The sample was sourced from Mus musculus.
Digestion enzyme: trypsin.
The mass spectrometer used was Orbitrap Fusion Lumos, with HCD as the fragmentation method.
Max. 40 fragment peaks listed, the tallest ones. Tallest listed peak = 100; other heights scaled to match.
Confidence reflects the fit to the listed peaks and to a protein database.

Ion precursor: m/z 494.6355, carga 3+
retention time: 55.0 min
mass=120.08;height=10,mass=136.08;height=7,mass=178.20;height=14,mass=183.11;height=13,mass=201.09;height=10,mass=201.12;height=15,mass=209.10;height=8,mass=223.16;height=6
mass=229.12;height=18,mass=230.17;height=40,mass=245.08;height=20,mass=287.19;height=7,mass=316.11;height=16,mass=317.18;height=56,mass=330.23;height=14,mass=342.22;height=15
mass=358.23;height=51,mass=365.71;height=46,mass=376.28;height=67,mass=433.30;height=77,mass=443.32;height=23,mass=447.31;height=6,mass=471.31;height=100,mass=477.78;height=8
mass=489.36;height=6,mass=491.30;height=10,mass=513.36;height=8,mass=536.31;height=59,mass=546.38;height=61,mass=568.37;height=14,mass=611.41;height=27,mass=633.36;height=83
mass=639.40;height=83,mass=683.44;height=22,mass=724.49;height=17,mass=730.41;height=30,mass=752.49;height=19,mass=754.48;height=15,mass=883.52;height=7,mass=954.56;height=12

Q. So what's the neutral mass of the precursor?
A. Take the m/z, subtract 1.00728, multiply what remains by 3, and you get 1480.885 Da.

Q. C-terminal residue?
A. The residue is lysine (K).

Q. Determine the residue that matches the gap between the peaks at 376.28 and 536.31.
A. Here the gap is 160.03, a match for cysteine (C) with carbamidomethylation with its residue mass of 160.03.

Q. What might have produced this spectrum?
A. (+229.16)-GAIPALPPC(+57.02)K(+229.16) (confident)

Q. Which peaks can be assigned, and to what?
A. [(230.17, "tag ion"), (287.19, "b(1)"), (317.18, "y(3)²⁺"), (330.23, "a(2)"), (358.23, "b(2)"), (365.71, "y(4)²⁺"), (376.28, "y(1)"), (443.32, "a(3)"), (471.31, "b(3)"), (536.31, "y(2)"), (568.37, "b(4)"), (611.41, "a(5)"), (633.36, "y(3)"), (639.40, "b(5)"), (724.49, "a(6)"), (730.41, "y(4)"), (752.49, "b(6)")]

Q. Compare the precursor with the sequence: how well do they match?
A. theoretical_mz=494.6353; error=+0.3 ppm.

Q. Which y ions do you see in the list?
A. y1, y2, y3 and y4.